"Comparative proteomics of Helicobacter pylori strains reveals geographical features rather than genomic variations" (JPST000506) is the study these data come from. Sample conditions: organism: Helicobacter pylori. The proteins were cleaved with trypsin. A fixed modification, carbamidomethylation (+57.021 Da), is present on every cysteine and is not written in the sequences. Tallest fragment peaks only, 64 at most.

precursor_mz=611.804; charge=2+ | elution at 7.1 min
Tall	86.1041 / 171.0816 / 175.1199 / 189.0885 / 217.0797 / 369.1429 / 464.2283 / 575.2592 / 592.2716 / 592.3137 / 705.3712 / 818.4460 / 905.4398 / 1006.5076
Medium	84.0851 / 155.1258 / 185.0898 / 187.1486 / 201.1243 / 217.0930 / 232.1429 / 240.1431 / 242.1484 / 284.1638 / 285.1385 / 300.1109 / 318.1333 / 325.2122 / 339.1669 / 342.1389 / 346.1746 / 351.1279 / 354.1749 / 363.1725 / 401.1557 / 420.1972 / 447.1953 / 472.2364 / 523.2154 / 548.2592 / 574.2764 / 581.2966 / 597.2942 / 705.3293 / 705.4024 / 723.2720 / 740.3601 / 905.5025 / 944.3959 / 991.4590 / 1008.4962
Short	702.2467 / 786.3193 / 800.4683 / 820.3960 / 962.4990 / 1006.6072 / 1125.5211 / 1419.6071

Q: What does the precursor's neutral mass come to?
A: The value is 1221.593 Da, the product of (m/z − 1.00728) and 2.

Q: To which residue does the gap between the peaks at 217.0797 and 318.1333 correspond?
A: The gap is 101.0536, which matches threonine (T), residue mass 101.0477.

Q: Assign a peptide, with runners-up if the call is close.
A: SETSLIQTMGR [0.99]

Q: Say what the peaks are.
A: 175.12 -> y1, 189.09 -> a2, 201.12 -> int SL, 217.08 -> b2, 232.14 -> y2, 242.15 -> int IQ, 300.11 -> b3-H2O, 318.13 -> b3, 363.17 -> y3, 447.20 -> y4-NH3, 464.23 -> y4, 574.28 -> y5-H2O, 575.26 -> y5-NH3, 592.27 -> y5, 705.37 -> y6, 800.47 -> y7-H2O, 818.45 -> y7, 905.50 -> y8, 991.46 -> b9, 1006.51 -> y9